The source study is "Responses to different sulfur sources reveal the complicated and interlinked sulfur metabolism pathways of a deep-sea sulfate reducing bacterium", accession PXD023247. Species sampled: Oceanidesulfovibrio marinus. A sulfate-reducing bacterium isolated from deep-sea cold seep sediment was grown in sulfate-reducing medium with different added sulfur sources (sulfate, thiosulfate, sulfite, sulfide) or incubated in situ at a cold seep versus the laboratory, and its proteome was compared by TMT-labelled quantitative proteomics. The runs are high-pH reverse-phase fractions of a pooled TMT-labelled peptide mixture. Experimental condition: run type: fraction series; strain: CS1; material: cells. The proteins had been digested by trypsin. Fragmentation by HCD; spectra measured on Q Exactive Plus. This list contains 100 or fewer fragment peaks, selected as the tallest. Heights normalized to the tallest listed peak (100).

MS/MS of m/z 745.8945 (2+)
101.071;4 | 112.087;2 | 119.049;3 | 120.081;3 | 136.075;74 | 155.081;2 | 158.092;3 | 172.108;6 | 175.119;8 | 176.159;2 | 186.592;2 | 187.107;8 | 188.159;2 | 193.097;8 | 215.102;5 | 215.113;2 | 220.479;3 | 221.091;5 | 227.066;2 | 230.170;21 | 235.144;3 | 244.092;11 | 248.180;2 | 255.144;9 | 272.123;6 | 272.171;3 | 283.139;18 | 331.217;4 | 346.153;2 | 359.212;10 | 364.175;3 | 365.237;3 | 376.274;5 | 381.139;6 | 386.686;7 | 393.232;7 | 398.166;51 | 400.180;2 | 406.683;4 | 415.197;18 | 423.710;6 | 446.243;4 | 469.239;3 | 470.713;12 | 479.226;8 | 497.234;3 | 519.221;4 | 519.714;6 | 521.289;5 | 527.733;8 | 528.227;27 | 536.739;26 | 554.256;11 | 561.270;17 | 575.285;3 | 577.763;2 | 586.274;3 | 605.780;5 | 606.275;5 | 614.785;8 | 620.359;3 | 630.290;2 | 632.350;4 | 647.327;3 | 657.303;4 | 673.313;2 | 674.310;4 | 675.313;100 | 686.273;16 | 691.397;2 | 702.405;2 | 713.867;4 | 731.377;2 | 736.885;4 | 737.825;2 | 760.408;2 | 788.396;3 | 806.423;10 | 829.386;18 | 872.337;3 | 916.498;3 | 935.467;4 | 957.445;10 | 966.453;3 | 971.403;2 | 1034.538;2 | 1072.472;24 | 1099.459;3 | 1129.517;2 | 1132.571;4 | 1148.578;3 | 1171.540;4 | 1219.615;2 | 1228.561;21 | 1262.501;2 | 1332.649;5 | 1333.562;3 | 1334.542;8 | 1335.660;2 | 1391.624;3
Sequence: [+229.1629]-ESEGVGFVNAPR - 90%
Molecular formula: C62[13C]4H104N17[15N]O21; Theoretical neutral mass: 1489.7728 Da; Bond coverage: 10 of 11; From protein: Periplasmic [NiFe] hydrogenase large subunit (DQK91_07035, A0A6P1ZIP9); Residues: 455-466; Taxon: Oceanidesulfovibrio marinus; Residues the ladder does not order: G4-V5
Annotation: 175.12: y1; 272.17: y2; 760.41: y7; 916.50: y9; 1132.57: y11; 359.21: b1; 446.24: b2; 575.29: b3; 731.38: b5; 788.40: b6; 935.47: b7; 1034.54: b8; 1148.58: b9; 1219.62: b10; 158.09: y1-NH3; 255.14: y2-NH3; 331.22: a1; 736.89: parent-H2O++; 112.09: imm(R-NH3); 120.08: imm(F); 230.17: tag ion